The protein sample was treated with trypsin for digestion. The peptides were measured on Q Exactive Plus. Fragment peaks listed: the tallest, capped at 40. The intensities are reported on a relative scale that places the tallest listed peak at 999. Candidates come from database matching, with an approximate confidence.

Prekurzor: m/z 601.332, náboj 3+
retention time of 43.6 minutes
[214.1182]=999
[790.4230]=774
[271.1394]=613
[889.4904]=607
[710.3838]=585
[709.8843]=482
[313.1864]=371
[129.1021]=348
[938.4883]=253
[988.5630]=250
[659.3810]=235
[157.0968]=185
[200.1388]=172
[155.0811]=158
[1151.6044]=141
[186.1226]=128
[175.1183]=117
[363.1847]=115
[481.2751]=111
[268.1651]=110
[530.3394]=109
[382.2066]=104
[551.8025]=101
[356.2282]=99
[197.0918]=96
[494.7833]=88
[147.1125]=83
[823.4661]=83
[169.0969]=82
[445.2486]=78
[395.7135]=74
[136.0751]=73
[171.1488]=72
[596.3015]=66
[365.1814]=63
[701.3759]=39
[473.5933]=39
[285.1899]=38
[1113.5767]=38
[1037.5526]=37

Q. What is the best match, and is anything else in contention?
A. GVNLPGINVDLPHISEK [99%]

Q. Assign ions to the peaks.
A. {"129.1021": "a2", "147.1125": "y1", "157.0968": "b2", "268.1651": "internal LPG", "271.1394": "b3", "363.1847": "y3", "382.2066": "internal NLPG", "481.2751": "b5", "596.3015": "y5-NH3", "701.3759": "y13-NH3²⁺", "709.8843": "y13²⁺", "710.3838": "y6", "823.4661": "y7", "938.4883": "y8", "1037.5526": "y9", "1151.6044": "y10"}

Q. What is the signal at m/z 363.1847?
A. Ion y3 is the peak at m/z 363.1847: the last 3 residues (SEK), charge 1+.

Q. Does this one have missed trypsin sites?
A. No, none.